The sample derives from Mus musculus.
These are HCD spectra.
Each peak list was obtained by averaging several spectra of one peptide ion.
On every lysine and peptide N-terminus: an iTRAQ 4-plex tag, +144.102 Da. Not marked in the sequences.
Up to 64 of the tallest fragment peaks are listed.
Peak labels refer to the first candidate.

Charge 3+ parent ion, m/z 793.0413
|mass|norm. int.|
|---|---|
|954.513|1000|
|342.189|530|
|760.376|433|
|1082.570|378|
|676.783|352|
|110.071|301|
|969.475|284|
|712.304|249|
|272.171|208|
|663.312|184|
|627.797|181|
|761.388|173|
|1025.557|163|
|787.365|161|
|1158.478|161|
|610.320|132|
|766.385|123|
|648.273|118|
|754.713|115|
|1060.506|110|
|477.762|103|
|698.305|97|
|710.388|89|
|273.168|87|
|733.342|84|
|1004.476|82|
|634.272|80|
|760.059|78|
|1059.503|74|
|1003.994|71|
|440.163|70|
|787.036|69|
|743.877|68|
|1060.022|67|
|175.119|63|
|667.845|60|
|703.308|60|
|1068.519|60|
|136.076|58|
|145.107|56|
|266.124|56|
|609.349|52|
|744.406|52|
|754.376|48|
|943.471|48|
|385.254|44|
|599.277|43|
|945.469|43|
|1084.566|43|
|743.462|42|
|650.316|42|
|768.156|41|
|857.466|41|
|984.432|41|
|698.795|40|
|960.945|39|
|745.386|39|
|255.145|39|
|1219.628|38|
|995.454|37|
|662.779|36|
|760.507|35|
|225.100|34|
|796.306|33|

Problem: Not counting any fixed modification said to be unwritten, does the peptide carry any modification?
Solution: Yep: phosphorylation on S2.

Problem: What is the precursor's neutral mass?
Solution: Neutral mass = 3 × (m/z − 1.00728) = 2376.102 Da.

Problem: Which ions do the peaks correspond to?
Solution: 175.119 (y_1 +R) | 272.171 (y_2 +P) | 385.254 (y_3 +L) | 609.349 (y_5 +SH) | 710.388 (y_6 +T) | 857.466 (y_7 +F) | 954.513 (y_8 +P) | 477.762 (y_8²⁺) | 1025.557 (y_9 +A) | 1082.570 (y_10 +G) | 1219.628 (y_11 +H) | 610.320 (y_11²⁺) | 969.475 (y_17²⁺) | 273.168 (b_1 +Q) | 440.163 (b_2 +S(+79.97)) | 1158.478 (b_8) | 648.273 (b_9²⁺ +H) | 676.783 (b_10²⁺ +G) | 712.304 (b_11²⁺ +A) | 255.145 (y_2-NH3) | 1003.994 (y_18-H3PO4²⁺) | 342.189 (b_2-H3PO4) | 733.342 (b_5-H2O) | 945.469 (b_7-H3PO4) | 1060.506 (b_8-H3PO4) | 599.277 (b_9-H3PO4²⁺) | 627.797 (b_10-H3PO4²⁺) | 663.312 (b_11-H3PO4²⁺) | 703.308 (b_11-H2O²⁺) | 1004.476 (b_17-H3PO4²⁺) | 760.376 (prec-H3PO4³⁺) | 787.036 (prec-H2O³⁺) | 787.365 (prec-NH3³⁺) | 225.100 (internal SH) | 266.124 (internal HGA) | 110.071 (immonium H) | 136.076 (immonium Y) | 145.107 (cleaved tag)

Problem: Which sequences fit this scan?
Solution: QS(+79.97)PLTYEDHGAPFTSHLPR
Reliability: 99%